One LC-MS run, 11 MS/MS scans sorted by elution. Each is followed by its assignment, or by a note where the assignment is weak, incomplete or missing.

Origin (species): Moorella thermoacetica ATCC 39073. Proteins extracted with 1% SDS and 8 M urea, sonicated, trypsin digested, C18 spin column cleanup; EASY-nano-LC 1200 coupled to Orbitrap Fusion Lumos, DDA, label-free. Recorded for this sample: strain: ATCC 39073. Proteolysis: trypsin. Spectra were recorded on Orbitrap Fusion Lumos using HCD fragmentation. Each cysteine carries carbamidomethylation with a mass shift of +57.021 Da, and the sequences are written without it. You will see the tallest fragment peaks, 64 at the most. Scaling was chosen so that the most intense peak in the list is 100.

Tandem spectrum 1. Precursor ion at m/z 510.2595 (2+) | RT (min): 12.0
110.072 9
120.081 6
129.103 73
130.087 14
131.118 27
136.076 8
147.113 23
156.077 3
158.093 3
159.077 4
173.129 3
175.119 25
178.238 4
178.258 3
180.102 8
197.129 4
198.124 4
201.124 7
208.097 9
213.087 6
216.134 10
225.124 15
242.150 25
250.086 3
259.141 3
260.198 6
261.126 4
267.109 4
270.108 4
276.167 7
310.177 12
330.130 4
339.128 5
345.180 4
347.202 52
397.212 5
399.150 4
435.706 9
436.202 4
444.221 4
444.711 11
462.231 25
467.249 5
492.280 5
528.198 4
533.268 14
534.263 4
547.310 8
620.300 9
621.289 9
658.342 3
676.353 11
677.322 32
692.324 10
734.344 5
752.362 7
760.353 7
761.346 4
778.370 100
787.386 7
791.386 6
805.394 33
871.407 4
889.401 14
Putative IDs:
1. LQTGSADATR: 0.99
Cleavages seen: 8 of 9
Order taken from the database: L1-Q2
Ion assignments:
110.072 9 ?
120.081 6 ?
129.103 73 ?
130.087 14 ?
131.118 27 ?
136.076 8 ?
147.113 23 ?
156.077 3 ?
158.093 3 y1-NH3
159.077 4 internal TG
173.129 3 ?
175.119 25 y1
178.238 4 ?
178.258 3 ?
180.102 8 ?
197.129 4 ?
198.124 4 ?
201.124 7 ?
208.097 9 ?
213.087 6 ?
216.134 10 ?
225.124 15 b2-NH3
242.150 25 b2
250.086 3 ?
259.141 3 y2-NH3
260.198 6 ?
261.126 4 ?
267.109 4 ?
270.108 4 ?
276.167 7 y2
310.177 12 ?
330.130 4 ?
339.128 5 ?
345.180 4 ?
347.202 52 y3
397.212 5 ?
399.150 4 ?
435.706 9 ?
436.202 4 ?
444.221 4 y4-H2O
444.711 11 y9-H2O²⁺
462.231 25 y4
467.249 5 ?
492.280 5 ?
528.198 4 ?
533.268 14 y5
534.263 4 ?
547.310 8 ?
620.300 9 y6
621.289 9 ?
658.342 3 ?
676.353 11 ?
677.322 32 y7
692.324 10 ?
734.344 5 ?
752.362 7 ?
760.353 7 y8-H2O
761.346 4 y8-NH3
778.370 100 y8
787.386 7 ?
791.386 6 ?
805.394 33 ?
871.407 4 ?
889.401 14 y9-NH3

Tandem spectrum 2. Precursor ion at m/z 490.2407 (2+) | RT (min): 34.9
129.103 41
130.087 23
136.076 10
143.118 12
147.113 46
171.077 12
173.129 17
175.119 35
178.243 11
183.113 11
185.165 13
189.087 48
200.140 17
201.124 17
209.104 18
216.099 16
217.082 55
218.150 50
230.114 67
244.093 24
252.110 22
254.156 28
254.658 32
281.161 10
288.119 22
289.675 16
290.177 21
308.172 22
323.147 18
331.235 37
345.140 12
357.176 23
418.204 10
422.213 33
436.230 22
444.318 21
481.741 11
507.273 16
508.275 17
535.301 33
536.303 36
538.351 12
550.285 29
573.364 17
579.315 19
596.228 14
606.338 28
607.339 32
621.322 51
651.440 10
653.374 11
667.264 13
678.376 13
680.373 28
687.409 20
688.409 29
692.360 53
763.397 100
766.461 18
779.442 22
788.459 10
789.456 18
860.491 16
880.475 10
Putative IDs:
1. SEAAAMMIR: 0.99
Cleavages seen: 5 of 8
Order taken from the database: S1-E2, M6-I8
Ion assignments:
129.103 41 ?
130.087 23 ?
136.076 10 ?
143.118 12 ?
147.113 46 ?
171.077 12 ?
173.129 17 ?
175.119 35 y1
178.243 11 ?
183.113 11 ?
185.165 13 ?
189.087 48 a2
200.140 17 ?
201.124 17 ?
209.104 18 ?
216.099 16 ?
217.082 55 b2
218.150 50 ?
230.114 67 ?
244.093 24 ?
252.110 22 ?
254.156 28 ?
254.658 32 ?
281.161 10 ?
288.119 22 b3
289.675 16 ?
290.177 21 ?
308.172 22 ?
323.147 18 ?
331.235 37 ?
345.140 12 ?
357.176 23 ?
418.204 10 ?
422.213 33 ?
436.230 22 ?
444.318 21 ?
481.741 11 ?
507.273 16 ?
508.275 17 ?
535.301 33 ?
536.303 36 ?
538.351 12 ?
550.285 29 y4
573.364 17 ?
579.315 19 ?
596.228 14 ?
606.338 28 ?
607.339 32 ?
621.322 51 y5
651.440 10 ?
653.374 11 ?
667.264 13 ?
678.376 13 ?
680.373 28 ?
687.409 20 ?
688.409 29 ?
692.360 53 y6
763.397 100 y7
766.461 18 ?
779.442 22 ?
788.459 10 ?
789.456 18 ?
860.491 16 ?
880.475 10 ?
Probably mixed in: VAHNLAATNELLAK [z=3] - 147.113 -> y1; 218.150 -> y2; 308.172 -> b3; 331.235 -> y3; 422.213 -> b4; 444.318 -> y4; 535.301 -> b5; 573.364 -> y5; 606.338 -> b6; 687.409 -> y6

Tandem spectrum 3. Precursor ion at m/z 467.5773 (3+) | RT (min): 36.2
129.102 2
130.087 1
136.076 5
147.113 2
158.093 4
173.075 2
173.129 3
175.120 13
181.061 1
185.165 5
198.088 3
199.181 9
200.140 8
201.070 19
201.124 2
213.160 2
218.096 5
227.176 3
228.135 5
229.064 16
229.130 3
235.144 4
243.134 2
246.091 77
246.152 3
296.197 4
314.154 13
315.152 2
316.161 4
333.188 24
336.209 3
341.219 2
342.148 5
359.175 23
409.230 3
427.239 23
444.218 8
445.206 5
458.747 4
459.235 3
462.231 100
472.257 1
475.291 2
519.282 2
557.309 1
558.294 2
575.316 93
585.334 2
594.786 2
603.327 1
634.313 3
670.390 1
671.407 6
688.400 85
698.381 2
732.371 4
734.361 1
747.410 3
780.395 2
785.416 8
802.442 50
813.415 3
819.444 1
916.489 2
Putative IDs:
1. LVGDVHFESAAQK: 0.90
Cleavages seen: 3 of 12
Order taken from the database: L1-V2, G3-H6, F7-Q12
Ion assignments:
129.102 2 y1-H2O
130.087 1 y1-NH3
136.076 5 ?
147.113 2 y1
158.093 4 ?
173.075 2 ?
173.129 3 ?
175.120 13 ?
181.061 1 ?
185.165 5 a2
198.088 3 ?
199.181 9 ?
200.140 8 ?
201.070 19 ?
201.124 2 ?
213.160 2 b2
218.096 5 ?
227.176 3 ?
228.135 5 ?
229.064 16 ?
229.130 3 ?
235.144 4 ?
243.134 2 ?
246.091 77 ?
246.152 3 ?
296.197 4 ?
314.154 13 ?
315.152 2 ?
316.161 4 ?
333.188 24 ?
336.209 3 ?
341.219 2 ?
342.148 5 ?
359.175 23 ?
409.230 3 ?
427.239 23 ?
444.218 8 ?
445.206 5 ?
458.747 4 ?
459.235 3 ?
462.231 100 ?
472.257 1 ?
475.291 2 ?
519.282 2 ?
557.309 1 ?
558.294 2 ?
575.316 93 ?
585.334 2 ?
594.786 2 y11²⁺
603.327 1 b6-H2O
634.313 3 ?
670.390 1 ?
671.407 6 ?
688.400 85 ?
698.381 2 ?
732.371 4 ?
734.361 1 ?
747.410 3 ?
780.395 2 y7
785.416 8 ?
802.442 50 ?
813.415 3 ?
819.444 1 ?
916.489 2 ?
Probably mixed in: MNLIESAR [z=2] - 175.120 -> y1; 246.091 -> b2; 333.188 -> y3; 359.175 -> b3; 462.231 -> y4; 472.257 -> b4; 575.316 -> y5; 688.400 -> y6; 802.442 -> y7

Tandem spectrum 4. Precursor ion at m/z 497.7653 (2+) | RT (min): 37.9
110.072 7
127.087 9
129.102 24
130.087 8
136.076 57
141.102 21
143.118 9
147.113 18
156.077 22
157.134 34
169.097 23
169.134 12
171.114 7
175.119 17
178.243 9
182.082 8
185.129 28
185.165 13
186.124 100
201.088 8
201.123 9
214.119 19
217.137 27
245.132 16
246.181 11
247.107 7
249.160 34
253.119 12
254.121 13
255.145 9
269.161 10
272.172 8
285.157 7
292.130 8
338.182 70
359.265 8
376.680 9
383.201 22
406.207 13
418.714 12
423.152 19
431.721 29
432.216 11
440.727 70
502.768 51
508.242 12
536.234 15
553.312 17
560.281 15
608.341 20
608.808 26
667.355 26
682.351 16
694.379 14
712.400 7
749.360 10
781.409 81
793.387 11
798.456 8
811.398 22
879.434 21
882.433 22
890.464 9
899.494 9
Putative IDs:
1. NVSGYDLVK: 0.99
Cleavages seen: 5 of 8
Order taken from the database: N1-V2, G4-D6
Ion assignments:
110.072 7 ?
127.087 9 ?
129.102 24 y1-H2O
130.087 8 y1-NH3
136.076 57 imm Y
141.102 21 ?
143.118 9 ?
147.113 18 y1
156.077 22 ?
157.134 34 ?
169.097 23 ?
169.134 12 ?
171.114 7 ?
175.119 17 ?
178.243 9 ?
182.082 8 ?
185.129 28 ?
185.165 13 ?
186.124 100 a2
201.088 8 ?
201.123 9 ?
214.119 19 b2
217.137 27 ?
245.132 16 ?
246.181 11 y2
247.107 7 ?
249.160 34 ?
253.119 12 ?
254.121 13 ?
255.145 9 ?
269.161 10 ?
272.172 8 ?
285.157 7 ?
292.130 8 ?
338.182 70 ?
359.265 8 y3
376.680 9 ?
383.201 22 ?
406.207 13 ?
418.714 12 ?
423.152 19 internal SGYD
431.721 29 ?
432.216 11 ?
440.727 70 ?
502.768 51 ?
508.242 12 ?
536.234 15 ?
553.312 17 ?
560.281 15 ?
608.341 20 ?
608.808 26 ?
667.355 26 ?
682.351 16 ?
694.379 14 y6
712.400 7 ?
749.360 10 ?
781.409 81 y7
793.387 11 ?
798.456 8 ?
811.398 22 ?
879.434 21 ?
882.433 22 ?
890.464 9 ?
899.494 9 ?

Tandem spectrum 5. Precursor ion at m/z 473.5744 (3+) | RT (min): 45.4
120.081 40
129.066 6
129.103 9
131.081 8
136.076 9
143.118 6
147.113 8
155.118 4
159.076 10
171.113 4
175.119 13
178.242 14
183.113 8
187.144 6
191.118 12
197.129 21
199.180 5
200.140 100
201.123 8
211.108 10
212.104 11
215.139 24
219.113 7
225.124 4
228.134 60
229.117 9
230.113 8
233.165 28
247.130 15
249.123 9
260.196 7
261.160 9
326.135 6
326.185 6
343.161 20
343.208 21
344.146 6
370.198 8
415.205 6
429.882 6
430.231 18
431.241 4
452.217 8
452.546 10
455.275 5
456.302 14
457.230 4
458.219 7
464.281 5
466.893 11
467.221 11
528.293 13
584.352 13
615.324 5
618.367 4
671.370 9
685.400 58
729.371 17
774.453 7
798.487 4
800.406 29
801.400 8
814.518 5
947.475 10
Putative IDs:
1. EIASAFANSPHFK: 0.99
Cleavages seen: 7 of 12
Order taken from the database: E1-A5, H11-F12
Ion assignments:
120.081 40 imm F
129.066 6 ?
129.103 9 y1-H2O
131.081 8 ?
136.076 9 ?
143.118 6 ?
147.113 8 y1
155.118 4 ?
159.076 10 ?
171.113 4 ?
175.119 13 ?
178.242 14 ?
183.113 8 ?
187.144 6 ?
191.118 12 ?
197.129 21 ?
199.180 5 ?
200.140 100 ?
201.123 8 ?
211.108 10 ?
212.104 11 ?
215.139 24 a2
219.113 7 ?
225.124 4 b2-H2O
228.134 60 ?
229.117 9 ?
230.113 8 ?
233.165 28 ?
247.130 15 ?
249.123 9 ?
260.196 7 ?
261.160 9 ?
326.135 6 ?
326.185 6 ?
343.161 20 ?
343.208 21 ?
344.146 6 ?
370.198 8 ?
415.205 6 ?
429.882 6 ?
430.231 18 ?
431.241 4 y3
452.217 8 ?
452.546 10 ?
455.275 5 ?
456.302 14 ?
457.230 4 ?
458.219 7 ?
464.281 5 ?
466.893 11 ?
467.221 11 ?
528.293 13 y4
584.352 13 ?
615.324 5 y5
618.367 4 ?
671.370 9 ?
685.400 58 ?
729.371 17 y6
774.453 7 ?
798.487 4 ?
800.406 29 y7
801.400 8 ?
814.518 5 ?
947.475 10 y8
Probably mixed in: FLTQLPAR [z=2] - 175.119 -> y1; 261.160 -> b2; 343.208 -> y3; 584.352 -> y5; 685.400 -> y6; 798.487 -> y7

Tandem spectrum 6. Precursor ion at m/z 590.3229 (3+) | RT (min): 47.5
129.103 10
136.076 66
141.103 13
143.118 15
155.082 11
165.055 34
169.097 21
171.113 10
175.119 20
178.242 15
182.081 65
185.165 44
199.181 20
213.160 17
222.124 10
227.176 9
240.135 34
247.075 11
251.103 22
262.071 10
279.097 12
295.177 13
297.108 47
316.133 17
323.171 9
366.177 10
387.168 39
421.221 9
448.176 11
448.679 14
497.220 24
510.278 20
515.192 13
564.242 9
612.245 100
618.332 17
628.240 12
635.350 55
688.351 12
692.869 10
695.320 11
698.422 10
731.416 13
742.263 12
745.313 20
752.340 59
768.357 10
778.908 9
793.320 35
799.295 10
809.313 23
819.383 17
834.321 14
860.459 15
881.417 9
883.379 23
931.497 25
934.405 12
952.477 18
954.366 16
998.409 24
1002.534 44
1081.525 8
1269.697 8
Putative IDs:
1. LVTADPGIAAEISNNKR: 0.99
Cleavages seen: 9 of 16
Order taken from the database: L1-V2, T3-A4, P6-I8, S13-K16
Ion assignments:
129.103 10 ?
136.076 66 ?
141.103 13 ?
143.118 15 ?
155.082 11 ?
165.055 34 ?
169.097 21 ?
171.113 10 ?
175.119 20 y1
178.242 15 ?
182.081 65 ?
185.165 44 a2
199.181 20 ?
213.160 17 b2
222.124 10 ?
227.176 9 ?
240.135 34 ?
247.075 11 ?
251.103 22 ?
262.071 10 ?
279.097 12 ?
295.177 13 ?
297.108 47 ?
316.133 17 ?
323.171 9 ?
366.177 10 ?
387.168 39 ?
421.221 9 ?
448.176 11 ?
448.679 14 ?
497.220 24 ?
510.278 20 ?
515.192 13 ?
564.242 9 ?
612.245 100 ?
618.332 17 y5
628.240 12 ?
635.350 55 y12²⁺
688.351 12 ?
692.869 10 y13²⁺
695.320 11 ?
698.422 10 ?
731.416 13 y6
742.263 12 ?
745.313 20 ?
752.340 59 ?
768.357 10 ?
778.908 9 y15²⁺
793.320 35 ?
799.295 10 ?
809.313 23 ?
819.383 17 ?
834.321 14 ?
860.459 15 y7
881.417 9 ?
883.379 23 ?
931.497 25 y8
934.405 12 ?
952.477 18 ?
954.366 16 ?
998.409 24 ?
1002.534 44 y9
1081.525 8 ?
1269.697 8 y12
Probably mixed in: APAM[+15.9949]PPGGGMDY [z=2] - 169.097 -> b2; 182.081 -> y1; 240.135 -> b3; 297.108 -> y2; 387.168 -> b4; 695.320 -> b8; 752.340 -> b9; 793.320 -> y8; 883.379 -> b10; 998.409 -> b11

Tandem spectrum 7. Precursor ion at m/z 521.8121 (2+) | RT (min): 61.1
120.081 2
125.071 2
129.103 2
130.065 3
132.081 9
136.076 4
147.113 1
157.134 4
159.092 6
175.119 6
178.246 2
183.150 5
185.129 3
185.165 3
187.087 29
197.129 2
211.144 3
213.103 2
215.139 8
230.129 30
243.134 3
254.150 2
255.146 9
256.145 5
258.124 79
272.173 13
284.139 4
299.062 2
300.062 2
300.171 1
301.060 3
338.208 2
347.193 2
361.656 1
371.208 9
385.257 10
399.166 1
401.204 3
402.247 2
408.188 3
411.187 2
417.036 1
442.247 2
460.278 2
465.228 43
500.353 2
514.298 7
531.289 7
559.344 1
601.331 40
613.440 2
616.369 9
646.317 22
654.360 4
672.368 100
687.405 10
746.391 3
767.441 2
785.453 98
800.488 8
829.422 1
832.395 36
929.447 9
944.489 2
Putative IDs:
1. EILAGVLAEK: 0.90
Cleavages seen: 7 of 9
Order taken from the database: E1-I2, A8-E9
Ion assignments:
120.081 2 ?
125.071 2 ?
129.103 2 y1-H2O
130.065 3 ?
132.081 9 ?
136.076 4 ?
147.113 1 y1
157.134 4 ?
159.092 6 ?
175.119 6 ?
178.246 2 ?
183.150 5 ?
185.129 3 ?
185.165 3 ?
187.087 29 ?
197.129 2 ?
211.144 3 ?
213.103 2 ?
215.139 8 a2
230.129 30 ?
243.134 3 b2
254.150 2 ?
255.146 9 ?
256.145 5 ?
258.124 79 ?
272.173 13 ?
284.139 4 ?
299.062 2 ?
300.062 2 ?
300.171 1 y6-NH3²⁺
301.060 3 ?
338.208 2 b3-H2O
347.193 2 y3
361.656 1 ?
371.208 9 ?
385.257 10 ?
399.166 1 ?
401.204 3 ?
402.247 2 ?
408.188 3 ?
411.187 2 ?
417.036 1 ?
442.247 2 ?
460.278 2 y4
465.228 43 ?
500.353 2 ?
514.298 7 ?
531.289 7 ?
559.344 1 y5
601.331 40 ?
613.440 2 ?
616.369 9 y6
646.317 22 ?
654.360 4 ?
672.368 100 ?
687.405 10 y7
746.391 3 ?
767.441 2 ?
785.453 98 ?
800.488 8 y8
829.422 1 ?
832.395 36 ?
929.447 9 ?
944.489 2 ?
Probably mixed in: AWIASEIPR [z=2] - 175.119 -> y1; 258.124 -> b2; 272.173 -> y2; 371.208 -> b3; 385.257 -> y3; 442.247 -> b4; 514.298 -> y4; 601.331 -> y5; 672.368 -> y6; 785.453 -> y7

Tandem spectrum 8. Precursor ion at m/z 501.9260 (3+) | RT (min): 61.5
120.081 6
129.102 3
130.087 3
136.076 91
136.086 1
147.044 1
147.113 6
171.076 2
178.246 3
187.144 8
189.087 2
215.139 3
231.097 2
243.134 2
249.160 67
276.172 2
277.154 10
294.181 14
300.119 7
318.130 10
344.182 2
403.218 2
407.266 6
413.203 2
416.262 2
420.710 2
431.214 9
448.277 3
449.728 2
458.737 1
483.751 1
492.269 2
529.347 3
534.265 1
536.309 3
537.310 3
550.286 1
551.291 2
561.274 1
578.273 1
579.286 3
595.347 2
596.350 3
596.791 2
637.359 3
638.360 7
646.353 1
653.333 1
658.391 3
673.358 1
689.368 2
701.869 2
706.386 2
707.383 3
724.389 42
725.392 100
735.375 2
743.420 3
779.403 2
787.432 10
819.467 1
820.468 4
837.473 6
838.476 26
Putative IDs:
1. TPIFEHTELFNR: 0.90
Cleavages seen: 5 of 11
Order taken from the database: F4-E5, T7-R12
Ion assignments:
120.081 6 imm F
129.102 3 ?
130.087 3 ?
136.076 91 ?
136.086 1 ?
147.044 1 ?
147.113 6 ?
171.076 2 ?
178.246 3 ?
187.144 8 ?
189.087 2 ?
215.139 3 ?
231.097 2 ?
243.134 2 ?
249.160 67 ?
276.172 2 ?
277.154 10 ?
294.181 14 b3-H2O
300.119 7 ?
318.130 10 ?
344.182 2 ?
403.218 2 ?
407.266 6 ?
413.203 2 ?
416.262 2 ?
420.710 2 ?
431.214 9 ?
448.277 3 ?
449.728 2 y7-H2O²⁺
458.737 1 y7²⁺
483.751 1 ?
492.269 2 ?
529.347 3 ?
534.265 1 ?
536.309 3 ?
537.310 3 ?
550.286 1 ?
551.291 2 ?
561.274 1 ?
578.273 1 ?
579.286 3 ?
595.347 2 ?
596.350 3 ?
596.791 2 y9²⁺
637.359 3 ?
638.360 7 ?
646.353 1 ?
653.333 1 y10²⁺
658.391 3 ?
673.358 1 ?
689.368 2 ?
701.869 2 y11²⁺
706.386 2 ?
707.383 3 ?
724.389 42 ?
725.392 100 ?
735.375 2 ?
743.420 3 ?
779.403 2 y6
787.432 10 ?
819.467 1 ?
820.468 4 ?
837.473 6 ?
838.476 26 ?
Probably mixed in: TLEELAGIR [z=2] - 215.139 -> b2; 344.182 -> b3; 416.262 -> y4; 529.347 -> y5; 658.391 -> y6; 787.432 -> y7

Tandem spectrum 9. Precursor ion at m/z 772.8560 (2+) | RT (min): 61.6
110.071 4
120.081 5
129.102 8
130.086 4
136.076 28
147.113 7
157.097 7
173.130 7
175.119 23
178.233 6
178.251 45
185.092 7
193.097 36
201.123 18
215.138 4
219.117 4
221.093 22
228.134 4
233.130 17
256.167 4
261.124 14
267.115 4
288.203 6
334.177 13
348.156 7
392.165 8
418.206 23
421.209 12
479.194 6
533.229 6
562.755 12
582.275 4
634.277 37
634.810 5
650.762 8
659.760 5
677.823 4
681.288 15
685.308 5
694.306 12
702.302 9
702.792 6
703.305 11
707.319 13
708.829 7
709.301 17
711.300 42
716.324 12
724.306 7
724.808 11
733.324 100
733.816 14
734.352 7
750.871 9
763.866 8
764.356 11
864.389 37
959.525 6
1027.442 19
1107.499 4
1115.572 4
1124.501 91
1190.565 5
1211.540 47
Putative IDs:
1. GYISPYMVTDNER: 0.99
Cleavages seen: 9 of 12
Order taken from the database: G1-Y2, M7-V8, N11-E12
Ion assignments:
110.071 4 ?
120.081 5 ?
129.102 8 ?
130.086 4 ?
136.076 28 imm Y
147.113 7 ?
157.097 7 internal SP-CO
173.130 7 internal IS-CO
175.119 23 y1
178.233 6 ?
178.251 45 ?
185.092 7 internal SP
193.097 36 a2
201.123 18 internal IS
215.138 4 ?
219.117 4 ?
221.093 22 b2
228.134 4 ?
233.130 17 internal PY-CO
256.167 4 ?
261.124 14 internal PY
267.115 4 ?
288.203 6 ?
334.177 13 b3
348.156 7 internal SPY
392.165 8 internal PYM
418.206 23 y3
421.209 12 b4
479.194 6 internal SPYM
533.229 6 y4
562.755 12 y9²⁺
582.275 4 ?
634.277 37 y5
634.810 5 ?
650.762 8 ?
659.760 5 ?
677.823 4 ?
681.288 15 ?
685.308 5 ?
694.306 12 ?
702.302 9 ?
702.792 6 ?
703.305 11 ?
707.319 13 ?
708.829 7 ?
709.301 17 ?
711.300 42 ?
716.324 12 y6-NH3
724.306 7 ?
724.808 11 ?
733.324 100 ?
733.816 14 ?
734.352 7 ?
750.871 9 ?
763.866 8 ?
764.356 11 parent-NH3²⁺
864.389 37 y7
959.525 6 ?
1027.442 19 y8
1107.499 4 ?
1115.572 4 ?
1124.501 91 y9
1190.565 5 ?
1211.540 47 y10

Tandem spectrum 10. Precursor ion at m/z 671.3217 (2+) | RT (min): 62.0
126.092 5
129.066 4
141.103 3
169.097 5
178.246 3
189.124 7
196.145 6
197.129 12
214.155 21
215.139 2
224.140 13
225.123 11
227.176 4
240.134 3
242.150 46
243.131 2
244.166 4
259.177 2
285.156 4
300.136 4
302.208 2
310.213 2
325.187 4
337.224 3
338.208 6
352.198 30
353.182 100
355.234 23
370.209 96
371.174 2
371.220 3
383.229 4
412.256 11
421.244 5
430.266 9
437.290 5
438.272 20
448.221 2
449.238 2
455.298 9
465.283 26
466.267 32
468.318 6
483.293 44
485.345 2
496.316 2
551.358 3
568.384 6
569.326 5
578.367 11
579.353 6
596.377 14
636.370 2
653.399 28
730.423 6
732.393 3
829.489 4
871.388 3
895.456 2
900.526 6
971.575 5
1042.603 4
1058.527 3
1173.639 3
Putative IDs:
1. LEEVAADFYER: 0.60
Ion assignments:
126.092 5 ?
129.066 4 ?
141.103 3 ?
169.097 5 ?
178.246 3 ?
189.124 7 ?
196.145 6 ?
197.129 12 ?
214.155 21 ?
215.139 2 a2
224.140 13 ?
225.123 11 b2-H2O
227.176 4 ?
240.134 3 ?
242.150 46 ?
243.131 2 b2
244.166 4 ?
259.177 2 ?
285.156 4 ?
300.136 4 ?
302.208 2 ?
310.213 2 ?
325.187 4 ?
337.224 3 ?
338.208 6 ?
352.198 30 ?
353.182 100 ?
355.234 23 ?
370.209 96 ?
371.174 2 ?
371.220 3 ?
383.229 4 ?
412.256 11 ?
421.244 5 ?
430.266 9 ?
437.290 5 ?
438.272 20 ?
448.221 2 ?
449.238 2 ?
455.298 9 ?
465.283 26 ?
466.267 32 ?
468.318 6 ?
483.293 44 ?
485.345 2 ?
496.316 2 ?
551.358 3 ?
568.384 6 ?
569.326 5 ?
578.367 11 ?
579.353 6 ?
596.377 14 ?
636.370 2 ?
653.399 28 ?
730.423 6 ?
732.393 3 ?
829.489 4 ?
871.388 3 y7
895.456 2 ?
900.526 6 ?
971.575 5 ?
1042.603 4 ?
1058.527 3 ?
1173.639 3 ?

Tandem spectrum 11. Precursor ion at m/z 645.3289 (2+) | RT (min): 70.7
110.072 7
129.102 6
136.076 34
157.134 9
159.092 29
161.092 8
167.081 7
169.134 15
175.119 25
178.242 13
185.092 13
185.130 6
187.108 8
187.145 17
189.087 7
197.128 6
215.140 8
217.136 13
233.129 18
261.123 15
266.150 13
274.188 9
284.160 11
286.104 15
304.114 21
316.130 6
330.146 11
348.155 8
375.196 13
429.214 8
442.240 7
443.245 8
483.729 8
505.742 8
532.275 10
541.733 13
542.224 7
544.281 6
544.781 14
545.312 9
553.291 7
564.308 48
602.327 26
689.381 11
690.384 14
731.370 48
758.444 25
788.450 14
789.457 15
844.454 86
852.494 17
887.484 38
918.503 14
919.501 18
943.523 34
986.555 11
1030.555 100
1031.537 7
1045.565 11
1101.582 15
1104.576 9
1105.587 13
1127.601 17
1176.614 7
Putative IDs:
1. TSDVELLEEVR: 0.90
Cleavages seen: 7 of 10
Order taken from the database: T1-S2
Ion assignments:
110.072 7 ?
129.102 6 ?
136.076 34 ?
157.134 9 ?
159.092 29 ?
161.092 8 a2
167.081 7 ?
169.134 15 ?
175.119 25 y1
178.242 13 ?
185.092 13 ?
185.130 6 ?
187.108 8 ?
187.145 17 ?
189.087 7 b2
197.128 6 ?
215.140 8 ?
217.136 13 ?
233.129 18 ?
261.123 15 ?
266.150 13 ?
274.188 9 y2
284.160 11 ?
286.104 15 b3-H2O
304.114 21 b3
316.130 6 ?
330.146 11 ?
348.155 8 ?
375.196 13 ?
429.214 8 ?
442.240 7 ?
443.245 8 ?
483.729 8 ?
505.742 8 ?
532.275 10 y4
541.733 13 ?
542.224 7 ?
544.281 6 ?
544.781 14 ?
545.312 9 ?
553.291 7 ?
564.308 48 ?
602.327 26 ?
689.381 11 ?
690.384 14 ?
731.370 48 ?
758.444 25 y6
788.450 14 ?
789.457 15 ?
844.454 86 ?
852.494 17 ?
887.484 38 y7
918.503 14 ?
919.501 18 ?
943.523 34 ?
986.555 11 y8
1030.555 100 ?
1031.537 7 ?
1045.565 11 ?
1101.582 15 y9
1104.576 9 ?
1105.587 13 ?
1127.601 17 ?
1176.614 7 ?
Probably mixed in: YPSVLENLAER [z=2] - 261.123 -> b2; 348.155 -> b3; 602.327 -> y5; 731.370 -> y6; 844.454 -> y7; 943.523 -> y8; 1030.555 -> y9; 1127.601 -> y10